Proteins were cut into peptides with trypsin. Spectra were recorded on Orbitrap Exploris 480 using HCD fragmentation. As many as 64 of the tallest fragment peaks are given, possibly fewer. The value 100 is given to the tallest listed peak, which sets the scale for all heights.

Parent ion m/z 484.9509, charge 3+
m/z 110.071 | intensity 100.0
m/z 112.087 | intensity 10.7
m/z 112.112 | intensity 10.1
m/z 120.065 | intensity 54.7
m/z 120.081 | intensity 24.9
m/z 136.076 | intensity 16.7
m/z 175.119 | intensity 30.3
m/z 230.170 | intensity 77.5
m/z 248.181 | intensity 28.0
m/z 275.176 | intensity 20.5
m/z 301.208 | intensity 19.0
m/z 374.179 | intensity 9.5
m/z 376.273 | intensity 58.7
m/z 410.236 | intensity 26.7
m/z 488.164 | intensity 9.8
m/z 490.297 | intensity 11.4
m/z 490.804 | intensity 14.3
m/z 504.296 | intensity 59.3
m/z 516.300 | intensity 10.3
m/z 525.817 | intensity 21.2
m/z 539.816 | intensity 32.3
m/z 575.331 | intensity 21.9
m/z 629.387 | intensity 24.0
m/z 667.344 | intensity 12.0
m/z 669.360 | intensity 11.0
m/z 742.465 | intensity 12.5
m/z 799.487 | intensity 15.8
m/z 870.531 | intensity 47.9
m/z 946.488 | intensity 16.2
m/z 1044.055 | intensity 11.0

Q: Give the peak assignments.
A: [(110.071, "imm H"), (120.065, "y1"), (230.170, "whole tag"), (301.208, "b1"), (504.296, "b9 2+"), (516.300, "b4"), (539.816, "b10 2+"), (575.331, "b11 2+"), (629.387, "b5"), (742.465, "b6"), (799.487, "b7"), (870.531, "b8")]

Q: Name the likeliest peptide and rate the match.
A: [TMT6plex]-ASAGLLGAHAAAIT
ID confidence: confident, 99%

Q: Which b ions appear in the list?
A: b1, b4, b5, b6, b7, b8, b9, b10 and b11.

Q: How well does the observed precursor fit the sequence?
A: By calculation the m/z is 484.9506, which means an error of +0.7 ppm.

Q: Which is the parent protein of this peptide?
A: Complement C4-A (C4A, P0C0L4), residues 1183 to 1196; it is shared, with other genes numbering 1.